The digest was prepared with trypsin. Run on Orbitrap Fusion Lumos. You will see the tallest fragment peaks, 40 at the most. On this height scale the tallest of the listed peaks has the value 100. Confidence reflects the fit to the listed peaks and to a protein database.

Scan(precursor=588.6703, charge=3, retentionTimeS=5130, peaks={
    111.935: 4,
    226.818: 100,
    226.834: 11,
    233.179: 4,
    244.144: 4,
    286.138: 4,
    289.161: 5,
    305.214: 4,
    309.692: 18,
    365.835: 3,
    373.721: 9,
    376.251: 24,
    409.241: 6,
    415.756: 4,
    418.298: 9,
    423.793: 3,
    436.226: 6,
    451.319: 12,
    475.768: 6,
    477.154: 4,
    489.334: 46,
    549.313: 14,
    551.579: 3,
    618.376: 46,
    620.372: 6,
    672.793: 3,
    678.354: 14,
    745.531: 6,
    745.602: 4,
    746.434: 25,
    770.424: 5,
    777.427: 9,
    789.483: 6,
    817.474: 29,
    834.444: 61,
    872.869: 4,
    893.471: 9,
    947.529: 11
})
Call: (+304.21)-ALEQAIGVELFNR - 0.99
Molecular formula: C73[13C]7H131N19[15N]2O23
Theoretical neutral mass: 1762.9902 Da
Precursor error: -0.7 ppm
Share of listed intensity explained: 55%
Bond coverage: 11 of 12
Order not shown by the fragments: N12-R13
Fragment matches:
  289.161 y2
  436.226 y3
  549.313 y4
  678.354 y5
  777.427 y6
  834.444 y7
  947.529 y8
  376.251 b1
  489.334 b2
  618.376 b3
  746.434 b4
  817.474 b5
  286.138 internal-GVE
  305.214 whole tag